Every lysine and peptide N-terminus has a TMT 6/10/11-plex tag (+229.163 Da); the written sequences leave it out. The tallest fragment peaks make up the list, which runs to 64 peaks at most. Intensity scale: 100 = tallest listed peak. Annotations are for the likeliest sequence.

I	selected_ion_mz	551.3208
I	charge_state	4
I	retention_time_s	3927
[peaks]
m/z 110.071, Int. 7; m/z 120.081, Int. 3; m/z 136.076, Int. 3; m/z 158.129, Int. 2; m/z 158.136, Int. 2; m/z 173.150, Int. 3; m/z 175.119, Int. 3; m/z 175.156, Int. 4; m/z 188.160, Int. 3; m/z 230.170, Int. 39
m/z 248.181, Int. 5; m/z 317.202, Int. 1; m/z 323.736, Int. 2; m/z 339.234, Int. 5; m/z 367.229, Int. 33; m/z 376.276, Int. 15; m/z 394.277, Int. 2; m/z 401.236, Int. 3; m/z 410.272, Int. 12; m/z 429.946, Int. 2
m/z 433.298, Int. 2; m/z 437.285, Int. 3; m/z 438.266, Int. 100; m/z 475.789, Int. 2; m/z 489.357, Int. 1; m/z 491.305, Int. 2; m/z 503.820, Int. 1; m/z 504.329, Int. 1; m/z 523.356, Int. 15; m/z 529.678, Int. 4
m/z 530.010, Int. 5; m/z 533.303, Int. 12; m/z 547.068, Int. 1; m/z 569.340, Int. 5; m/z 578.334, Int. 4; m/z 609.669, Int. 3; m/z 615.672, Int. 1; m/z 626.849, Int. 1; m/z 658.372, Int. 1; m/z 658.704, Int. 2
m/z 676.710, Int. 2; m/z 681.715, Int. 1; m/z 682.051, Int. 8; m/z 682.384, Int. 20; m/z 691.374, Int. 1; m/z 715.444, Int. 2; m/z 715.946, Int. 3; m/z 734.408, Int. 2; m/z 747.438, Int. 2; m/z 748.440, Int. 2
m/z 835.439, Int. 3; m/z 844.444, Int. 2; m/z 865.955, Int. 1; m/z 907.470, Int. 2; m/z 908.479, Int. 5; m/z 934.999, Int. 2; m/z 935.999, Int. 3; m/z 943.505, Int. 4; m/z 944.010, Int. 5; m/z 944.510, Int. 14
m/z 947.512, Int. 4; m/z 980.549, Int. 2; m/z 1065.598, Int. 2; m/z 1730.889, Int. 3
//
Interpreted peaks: 376.276 y1 | 491.305 y2 | 578.334 y3 | 503.820 y5 2+ | 569.340 y6 2+ | 626.849 y7 2+ | 691.374 y8 2+ | 317.202 b1 | 475.789 b4 2+ | 1065.598 b5 | 533.303 b5 2+ | 609.669 b10 3+ | 547.068 precursor-NH3 4+ | 120.081 Imm-F | 230.170 whole tag
Ranked matches:
1. SKFEDMAKSDK (0.90)
Mods: only the fixed ones; Calculated mass: 2201.2537 Da; Cleavages seen: 8 of 10; Protein: High mobility group protein B2 (HMGB2, P26583); Taxon: Homo sapiens; Order not shown by the fragments: K2-F3, A7-K8

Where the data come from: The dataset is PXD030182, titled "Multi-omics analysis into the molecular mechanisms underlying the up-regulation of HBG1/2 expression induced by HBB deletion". The sample was sourced from Homo sapiens. Sample details: strain: HUDEP2; material: cells; mixed conditions: wild type and HBB knockout. Enzyme used for proteolysis: trypsin. Precursors were fragmented using HCD; instrument: LTQ Orbitrap.